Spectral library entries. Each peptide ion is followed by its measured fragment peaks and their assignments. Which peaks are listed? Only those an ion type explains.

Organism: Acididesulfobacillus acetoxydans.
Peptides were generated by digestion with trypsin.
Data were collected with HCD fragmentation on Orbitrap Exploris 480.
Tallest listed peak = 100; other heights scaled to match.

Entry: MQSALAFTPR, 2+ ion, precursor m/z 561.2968
101.07 8 imm Q
104.05 64 imm M
120.08 86 imm F
159.08 4 internal SA
175.12 22 y1
216.10 5 internal QS
232.11 5 a2
243.08 11 b2-NH3
255.15 10 y2-NH3
260.11 27 b2
272.17 9 y2
329.13 4 b3-H2O
347.14 8 b3
373.22 9 y3
400.17 5 b4-H2O
486.77 8 y9-H2O++
520.29 17 y4
591.33 42 y5
704.41 30 y6
775.45 28 y7
844.48 5 y8-H2O
862.48 100 y8
973.52 12 y9-NH3
990.55 7 y9
Match probability: 0.99

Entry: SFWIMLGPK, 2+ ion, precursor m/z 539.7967
120.08 43 imm F
129.10 69 y1-H2O
147.11 7 y1
159.09 48 imm W
207.11 100 a2
235.11 10 b2
244.17 16 y2
272.18 9 internal WI-CO
300.17 10 internal WI
301.19 27 y3
414.28 10 y4
545.32 31 y5
658.40 39 y6
844.48 77 y7
Match probability: 0.99

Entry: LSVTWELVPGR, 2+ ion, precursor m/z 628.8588
102.06 6 imm E
155.08 5 internal PG
159.09 15 imm W
173.13 16 a2
175.12 11 y1
183.11 8 b2-H2O
201.12 39 b2
260.14 9 internal TW-CO
282.18 26 b3-H2O
288.14 11 internal TW
300.19 5 b3
312.17 12 y3-NH3
316.13 7 internal WE
329.19 82 y3
383.23 9 b4-H2O
401.24 13 b4
417.18 8 internal TWE
420.23 5 y7-NH3++
428.26 41 y4
428.74 5 y7++
530.27 6 internal TWEL
541.35 66 y5
569.31 5 b5-H2O
652.38 6 y6-H2O
670.39 100 y6
698.35 7 b6-H2O
856.47 98 y7
957.52 89 y8
1056.59 17 y9
1143.62 17 y10
Match probability: 0.99

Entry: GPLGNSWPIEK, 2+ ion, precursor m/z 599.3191
127.09 70 a2
129.10 26 y1-H2O
130.09 7 y1-NH3
147.11 19 y1
155.08 94 b2
183.15 16 internal PL-CO
211.15 7 internal PL
215.14 10 internal IE-CO
240.17 8 a3
243.13 5 internal IE
250.16 5 b3-H2O
258.15 15 y2-H2O
268.17 17 b3
276.16 14 y2
325.19 7 b4
340.19 9 internal PIE
389.24 7 y3
422.21 7 b5-NH3
439.23 5 b5
468.29 8 y4-H2O
486.29 100 y4
570.81 7 y10++
571.32 10 y10++ isotope
672.37 15 y5
694.33 5 b7-H2O
759.41 20 y6
873.45 13 y7
913.45 6 y8-NH3
930.47 64 y8
1043.56 30 y9
Match probability: 0.99